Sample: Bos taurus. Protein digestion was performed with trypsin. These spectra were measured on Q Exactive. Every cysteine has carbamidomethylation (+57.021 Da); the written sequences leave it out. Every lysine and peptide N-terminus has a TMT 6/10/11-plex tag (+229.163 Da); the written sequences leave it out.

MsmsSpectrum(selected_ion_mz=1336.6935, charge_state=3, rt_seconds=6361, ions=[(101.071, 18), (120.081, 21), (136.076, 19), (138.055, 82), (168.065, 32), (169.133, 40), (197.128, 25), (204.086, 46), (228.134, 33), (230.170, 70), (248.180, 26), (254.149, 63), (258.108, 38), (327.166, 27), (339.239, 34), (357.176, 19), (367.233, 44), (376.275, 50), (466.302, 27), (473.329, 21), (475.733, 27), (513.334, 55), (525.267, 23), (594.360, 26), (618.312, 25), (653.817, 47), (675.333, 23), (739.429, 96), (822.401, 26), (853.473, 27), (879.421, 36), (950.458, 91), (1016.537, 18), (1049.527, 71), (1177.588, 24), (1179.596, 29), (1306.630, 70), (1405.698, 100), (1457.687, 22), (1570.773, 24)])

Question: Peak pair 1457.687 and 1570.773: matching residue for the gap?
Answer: The spacing comes out at 113.086. That corresponds to leucine or isoleucine (L/I), residue mass 113.084.

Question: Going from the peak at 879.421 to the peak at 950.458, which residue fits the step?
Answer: Spacing 71.037 -> alanine (A), residue mass 71.037.

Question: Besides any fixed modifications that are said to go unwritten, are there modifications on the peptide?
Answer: Modifications to report: none.

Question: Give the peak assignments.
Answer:
m/z 376.28: y1
m/z 513.33: y2
m/z 739.43: y4
m/z 853.47: y5
m/z 1016.54: y6
m/z 1179.60: y7
m/z 1457.69: y9
m/z 1570.77: y10
m/z 618.31: b3
m/z 675.33: b4
m/z 822.40: b5
m/z 879.42: b6
m/z 950.46: b7
m/z 1049.53: b8
m/z 1177.59: b9
m/z 1306.63: b10
m/z 1405.70: b11
m/z 169.13: internal VP-CO
m/z 197.13: internal VP
m/z 228.13: internal VQ
m/z 254.15: internal PVG
m/z 258.11: internal QE
m/z 327.17: internal PASA
m/z 357.18: internal VQE
m/z 367.23: internal PVGL
m/z 466.30: internal PVGLV
m/z 594.36: internal PVGLVQ
m/z 101.07: Imm-Q
m/z 120.08: Imm-F
m/z 136.08: Imm-Y
m/z 230.17: intact tag

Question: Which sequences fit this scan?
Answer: ECVGFGAVQEVPVGLVQPASAILYDYYNPEHK
Probability correct: 0.99
Competing matches: n/a

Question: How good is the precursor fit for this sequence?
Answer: The theoretical m/z is 1336.6921, which gives an error of +1.0 ppm.

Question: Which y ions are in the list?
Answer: y1, y2, y4, y5, y6, y7, y9 and y10.

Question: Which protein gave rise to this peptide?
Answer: Complement C4 (C4, P01030), residues 1531 to 1562; it is shared, with other genes numbering 1.